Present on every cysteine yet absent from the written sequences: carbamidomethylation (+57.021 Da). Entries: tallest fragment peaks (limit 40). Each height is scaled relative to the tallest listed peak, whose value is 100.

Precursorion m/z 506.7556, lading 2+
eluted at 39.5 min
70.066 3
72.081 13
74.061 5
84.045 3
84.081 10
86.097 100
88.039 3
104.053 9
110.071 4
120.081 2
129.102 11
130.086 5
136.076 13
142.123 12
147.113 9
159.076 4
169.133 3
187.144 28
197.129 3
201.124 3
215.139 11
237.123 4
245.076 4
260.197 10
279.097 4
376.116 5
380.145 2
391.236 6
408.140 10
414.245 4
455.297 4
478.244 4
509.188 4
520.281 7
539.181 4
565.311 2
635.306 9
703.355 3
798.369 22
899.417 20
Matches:
1) ITYDEMLK, 99%
Modifications: none
Chemical formula: C45H73N9O15S
Calculated mass: 1011.4947 Da
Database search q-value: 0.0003
Protein match: Calcium-binding protein NCS-1 (SMACR_01765, A0A8S9A6N4)
Location: 116-123
Organism: Sordaria macrospora
Peak identities: 74.061 [imm T], 84.045 [imm E-H2O], 84.081 [imm K-NH3], 86.097 [imm L/I], 88.039 [imm D], 104.053 [imm M], 129.102 [y(1)-H2O], 130.086 [y(1)-NH3], 136.076 [imm Y], 147.113 [y(1)], 187.144 [a(2)], 197.129 [b(2)-H2O], 215.139 [b(2)], 245.076 [internal DE], 260.197 [y(2)], 279.097 [internal YD], 376.116 [internal DEM], 380.145 [internal TYD], 391.236 [y(3)], 408.140 [internal YDE], 509.188 [internal TYDE], 520.281 [y(4)], 539.181 [internal YDEM], 635.306 [y(5)], 798.369 [y(6)], 899.417 [y(7)]

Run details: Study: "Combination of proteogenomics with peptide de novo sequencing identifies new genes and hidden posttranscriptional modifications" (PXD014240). Source organism: Sordaria macrospora. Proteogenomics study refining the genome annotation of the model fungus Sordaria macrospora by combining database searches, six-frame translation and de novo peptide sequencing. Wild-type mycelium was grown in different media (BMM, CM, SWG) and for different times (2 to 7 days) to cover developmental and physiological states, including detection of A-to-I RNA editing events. The sample: strain: R19027 (wild type); genotype: wild type; genome: PRJNA391581; material: mycelium; time: 7 days; medium: BMM liquid medium; method: trypsin digestion, pH 8. Cleaved with trypsin.